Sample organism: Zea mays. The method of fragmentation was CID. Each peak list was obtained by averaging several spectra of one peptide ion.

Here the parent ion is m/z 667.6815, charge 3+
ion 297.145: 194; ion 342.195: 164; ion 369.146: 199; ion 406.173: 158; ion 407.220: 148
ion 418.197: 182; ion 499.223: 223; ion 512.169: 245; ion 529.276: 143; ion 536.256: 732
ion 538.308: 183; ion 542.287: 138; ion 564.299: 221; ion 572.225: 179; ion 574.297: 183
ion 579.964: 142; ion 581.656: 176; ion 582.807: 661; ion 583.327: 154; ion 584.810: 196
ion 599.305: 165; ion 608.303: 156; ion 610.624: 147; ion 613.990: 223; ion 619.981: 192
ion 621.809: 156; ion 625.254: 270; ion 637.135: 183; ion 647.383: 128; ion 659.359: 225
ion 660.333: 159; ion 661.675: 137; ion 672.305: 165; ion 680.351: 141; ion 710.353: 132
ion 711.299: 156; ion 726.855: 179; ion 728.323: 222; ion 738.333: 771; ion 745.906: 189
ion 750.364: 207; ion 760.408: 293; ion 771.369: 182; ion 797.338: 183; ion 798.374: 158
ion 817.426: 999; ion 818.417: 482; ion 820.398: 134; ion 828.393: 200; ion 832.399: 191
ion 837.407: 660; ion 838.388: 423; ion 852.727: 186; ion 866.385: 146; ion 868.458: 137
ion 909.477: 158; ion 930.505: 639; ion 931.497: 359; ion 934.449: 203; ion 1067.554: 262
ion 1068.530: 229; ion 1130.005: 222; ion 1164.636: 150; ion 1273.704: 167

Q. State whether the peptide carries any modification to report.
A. Nope.

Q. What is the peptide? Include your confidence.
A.
- SGDHDLLVPHLGTQAWVR	99%

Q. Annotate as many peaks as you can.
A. 342.195 DLL internal | 512.169 b5+ | 536.256 b10++ | 574.297 y10-NH3++ | 582.807 y10++ | 625.254 b6+ | 659.359 y5+ | 661.675 precursor-H2O+++ | 726.855 b14-H2O++ | 738.333 b7+ | 760.408 y6+ | 771.369 b15++ | 817.426 y7+ | 818.417 y7+ iso1 | 837.407 b8+ | 930.505 y8+ | 931.497 y8+ iso1 | 934.449 b9+ | 1067.554 y9+ | 1164.636 y10+

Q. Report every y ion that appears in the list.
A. y5, y6, y7, y8, y9 and y10.

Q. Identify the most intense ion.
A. m/z 817.426 is labelled y7+, which refers to the last 7 residues (GTQAWVR), charge 1+.

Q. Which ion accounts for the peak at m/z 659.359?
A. At m/z 659.359: y5+, corresponding to the last 5 residues (QAWVR), charge 1+.